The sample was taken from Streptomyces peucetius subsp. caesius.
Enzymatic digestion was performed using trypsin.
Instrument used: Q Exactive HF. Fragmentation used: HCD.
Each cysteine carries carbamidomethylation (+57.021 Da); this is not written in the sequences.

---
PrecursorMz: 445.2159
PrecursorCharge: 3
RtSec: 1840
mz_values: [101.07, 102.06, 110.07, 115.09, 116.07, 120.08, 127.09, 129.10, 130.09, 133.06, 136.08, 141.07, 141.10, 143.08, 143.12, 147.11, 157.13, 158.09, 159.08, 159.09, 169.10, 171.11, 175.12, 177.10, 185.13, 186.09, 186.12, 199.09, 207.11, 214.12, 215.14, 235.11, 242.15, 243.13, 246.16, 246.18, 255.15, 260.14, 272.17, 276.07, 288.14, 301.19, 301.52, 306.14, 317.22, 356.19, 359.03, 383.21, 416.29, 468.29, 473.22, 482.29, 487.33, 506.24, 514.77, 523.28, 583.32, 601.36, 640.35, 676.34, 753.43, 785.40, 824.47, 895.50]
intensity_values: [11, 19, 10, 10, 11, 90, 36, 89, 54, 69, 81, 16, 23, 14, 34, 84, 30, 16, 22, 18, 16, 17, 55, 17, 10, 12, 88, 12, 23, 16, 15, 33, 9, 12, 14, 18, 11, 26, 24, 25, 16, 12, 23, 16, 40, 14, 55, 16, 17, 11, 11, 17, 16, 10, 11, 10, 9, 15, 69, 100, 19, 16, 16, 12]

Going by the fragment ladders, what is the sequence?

The uncharged mass of the precursor at m/z 445.2159 (3+) is 1332.626 Da.

y ions read from the C-terminal end; the starting point is water plus a proton (19.018):
y1 175.12: +156.10 = R
y2 246.16: +71.04 = A
y3 383.21: +137.05 = H
y4 482.29: +99.08 = V
y5 583.32: +101.03 = T
y6 640.35: +57.03 = G
y7 753.43: +113.08 = L/I
y8 824.47: +71.04 = A
y9 895.50: +71.03 = A
From the end of the y ladder to the whole peptide (MH+): 438.13 = a gap (residues unknown)

What the steps support is [438.13]AALGTVHAR; they leave the rest open. Mass does not tell L from I, so L stands for either.

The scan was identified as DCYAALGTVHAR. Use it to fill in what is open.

DC[Carbamidomethyl]Y weighs 438.121, for the gap of 438.13.
Its calculated mass is 1332.624 Da, and the precursor gives 1332.626.

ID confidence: very high, 99%
Peaks accounted for:
imm H	110.07
imm Y	136.08
y1-NH3+	158.09
y1+	175.12
ALG internal	242.15
y2+	246.16
b2+	276.07
YAA internal	306.14
y3+	383.21
y4+	482.29
y5+	583.32
y6+	640.35
y7+	753.43
y8+	824.47
y9+	895.50